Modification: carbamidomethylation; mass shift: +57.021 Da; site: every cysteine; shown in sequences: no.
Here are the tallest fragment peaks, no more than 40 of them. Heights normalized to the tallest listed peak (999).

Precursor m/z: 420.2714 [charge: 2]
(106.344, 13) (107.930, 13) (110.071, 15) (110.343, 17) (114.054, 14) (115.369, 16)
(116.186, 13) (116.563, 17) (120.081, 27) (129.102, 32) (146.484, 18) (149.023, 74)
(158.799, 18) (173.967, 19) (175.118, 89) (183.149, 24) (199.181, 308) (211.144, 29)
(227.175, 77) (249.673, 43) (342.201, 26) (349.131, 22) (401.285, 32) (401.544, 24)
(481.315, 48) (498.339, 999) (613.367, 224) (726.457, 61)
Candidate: LLDPLLR [almost certain]
Modified residues: none
Backbone bonds with an ion: 5 of 6
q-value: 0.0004
From protein: Neurofibromin (NF1, P21359)
Protein positions: 1300-1306
Species: Homo sapiens
Precursor neutral mass: 838.528 Da
Residues the ladder does not order: none
Fragment assignments: y1 = 175.118, internal-PL-CO = 183.149, a2 = 199.181, internal-PL = 211.144, b2 = 227.175, y4++ = 249.673, b3 = 342.201, y3 = 401.285, y4-NH3 = 481.315, y4 = 498.339, y5 = 613.367, y6 = 726.457

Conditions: Sample: Homo sapiens. Conditions of this sample: strain: HEK293T; material: cell lysate immunoprecipitate; genotype: Flag-DCLK1 overexpression; extract: co-immunoprecipitation. Proteins were digested with trypsin. The mass spectrometer used was Q Exactive Plus, with HCD as the fragmentation method.